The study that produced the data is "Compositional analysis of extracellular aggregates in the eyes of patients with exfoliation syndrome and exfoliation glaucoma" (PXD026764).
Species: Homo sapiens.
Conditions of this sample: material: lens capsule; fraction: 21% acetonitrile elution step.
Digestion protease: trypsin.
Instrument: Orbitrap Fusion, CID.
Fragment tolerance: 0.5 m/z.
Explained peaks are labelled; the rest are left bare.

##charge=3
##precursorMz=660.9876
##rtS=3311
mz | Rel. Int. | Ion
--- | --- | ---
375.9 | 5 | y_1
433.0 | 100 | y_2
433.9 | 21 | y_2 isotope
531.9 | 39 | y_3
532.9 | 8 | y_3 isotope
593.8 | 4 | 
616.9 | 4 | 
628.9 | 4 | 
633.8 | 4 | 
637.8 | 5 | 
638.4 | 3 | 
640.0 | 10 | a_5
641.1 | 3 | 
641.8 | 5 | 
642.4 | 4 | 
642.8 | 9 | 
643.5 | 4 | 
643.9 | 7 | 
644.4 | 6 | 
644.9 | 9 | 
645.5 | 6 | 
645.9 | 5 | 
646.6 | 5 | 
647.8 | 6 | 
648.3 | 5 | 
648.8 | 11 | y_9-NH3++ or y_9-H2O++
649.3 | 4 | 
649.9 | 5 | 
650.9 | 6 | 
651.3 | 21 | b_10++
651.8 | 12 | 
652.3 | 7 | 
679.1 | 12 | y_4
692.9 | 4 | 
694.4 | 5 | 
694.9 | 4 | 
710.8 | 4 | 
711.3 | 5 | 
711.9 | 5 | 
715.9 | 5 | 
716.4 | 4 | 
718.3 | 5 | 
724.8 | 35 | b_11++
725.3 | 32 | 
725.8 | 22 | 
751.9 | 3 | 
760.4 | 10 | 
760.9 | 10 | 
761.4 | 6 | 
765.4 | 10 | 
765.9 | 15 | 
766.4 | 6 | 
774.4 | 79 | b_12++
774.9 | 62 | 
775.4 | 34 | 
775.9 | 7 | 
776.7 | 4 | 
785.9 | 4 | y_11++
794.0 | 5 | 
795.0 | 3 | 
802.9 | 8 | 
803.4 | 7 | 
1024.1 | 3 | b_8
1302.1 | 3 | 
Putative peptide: LC[Carbamidomethyl]HPC[Carbamidomethyl]QIDYDFVGK[TMT6plex] [0.99]
Formula: C85[13C]4H134N21[15N]O25S2
Mass error: -1.3 ppm
Protein match: Carbohydrate sulfotransferase 12 (CHST12, Q9NRB3)
Residues: 328-341
Species: Homo sapiens